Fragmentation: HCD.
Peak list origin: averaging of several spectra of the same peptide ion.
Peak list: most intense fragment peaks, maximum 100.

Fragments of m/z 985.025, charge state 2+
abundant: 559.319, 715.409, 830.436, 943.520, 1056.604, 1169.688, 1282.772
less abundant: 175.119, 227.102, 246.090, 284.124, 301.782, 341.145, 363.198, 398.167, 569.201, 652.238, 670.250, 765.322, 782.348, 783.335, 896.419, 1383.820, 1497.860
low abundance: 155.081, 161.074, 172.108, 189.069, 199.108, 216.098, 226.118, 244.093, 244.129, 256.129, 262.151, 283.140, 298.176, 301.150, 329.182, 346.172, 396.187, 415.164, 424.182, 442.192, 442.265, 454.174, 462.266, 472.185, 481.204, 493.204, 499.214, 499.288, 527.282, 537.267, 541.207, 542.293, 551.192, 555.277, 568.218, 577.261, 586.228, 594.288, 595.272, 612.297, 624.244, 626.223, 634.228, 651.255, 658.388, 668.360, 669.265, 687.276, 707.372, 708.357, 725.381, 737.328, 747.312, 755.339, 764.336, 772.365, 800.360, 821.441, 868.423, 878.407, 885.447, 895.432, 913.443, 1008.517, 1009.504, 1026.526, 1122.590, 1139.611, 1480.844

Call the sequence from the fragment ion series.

The precursor at m/z 985.025, charge 2+, has a neutral mass of 1968.035 Da.

y series from the C-terminal end, starting value H2O + H+ (19.018):
y1 175.119: +156.101 = R
y2 262.151: +87.032 = S
y3 363.198: +101.047 = T
y4 462.266: +99.068 = V
y5 559.319: +97.053 = P
y6 658.388: +99.069 = V
y7 715.409: +57.021 = G
y8 830.436: +115.027 = D
y9 943.520: +113.084 = L/I
y10 1056.604: +113.084 = L/I
y11 1169.688: +113.084 = L/I
y12 1282.772: +113.084 = L/I
y13 1383.820: +101.048 = T
y14 1497.860: +114.040 = N
Beyond the last y ion, up to the whole peptide (MH+): 471.18 = residues left unassigned

b fragments, read from the N-terminus, starting with one proton (1.007):
b2 189.069: +188.062 = a gap, perhaps G + M, or S + T
b3 246.090: +57.021 = G
b5 472.185: +226.095 = a gap, perhaps E + P
b6 586.228: +114.043 = N
b7 687.276: +101.048 = T
b8 800.360: +113.084 = L/I
b9 913.443: +113.083 = L/I
b10 1026.526: +113.083 = L/I
b11 1139.611: +113.085 = L/I

The steps fix [gap 188.062]G[gap 226.095]NTLLLLDGVPVTSR, where a mass stands for residues that they leave open. Each L may be isoleucine.

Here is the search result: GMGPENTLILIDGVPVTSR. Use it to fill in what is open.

GM weighs 188.062, for the gap of 188.062.
PE weighs 226.095, for the gap of 226.095.
Its calculated mass is 1968.035 Da, and the precursor gives 1968.035.

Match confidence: near certain, 99%
Interpreted peaks: 155.081 int(GP), 161.074 a2, 175.119 y1, 189.069 b2, 199.108 int(PE-CO), 216.098 int(NT), 227.102 int(PE), 244.093 int(EN), 246.090 b3, 262.151 y2, 284.124 int(GPE), 298.176 int(PVT), 329.182 int(NTL), 341.145 int(PEN), 346.172 y3-NH3, 363.198 y3, 398.167 int(GPEN), 415.164 int(MGPE), 442.192 int(PENT), 442.265 int(NTLI), 454.174 b5-H2O, 462.266 y4, 472.185 b5, 542.293 y5-NH3, 555.277 int(PENTL), 559.319 y5, 568.218 b6-H2O, 569.201 b6-NH3, 586.228 b6, 658.388 y6, 668.360 int(PENTLI), 669.265 b7-H2O, 670.250 b7-NH3, 687.276 b7, 715.409 y7, 772.365 a8, 782.348 b8-H2O, 783.335 b8-NH3, 800.360 b8, 830.436 y8, 885.447 a9, 895.432 b9-H2O, 896.419 b9-NH3, 913.443 b9, 943.520 y9, 1008.517 b10-H2O, 1009.504 b10-NH3, 1026.526 b10, 1056.604 y10, 1122.590 b11-NH3, 1139.611 b11, 1169.688 y11, 1282.772 y12, 1383.820 y13, 1480.844 y14-NH3, 1497.860 y14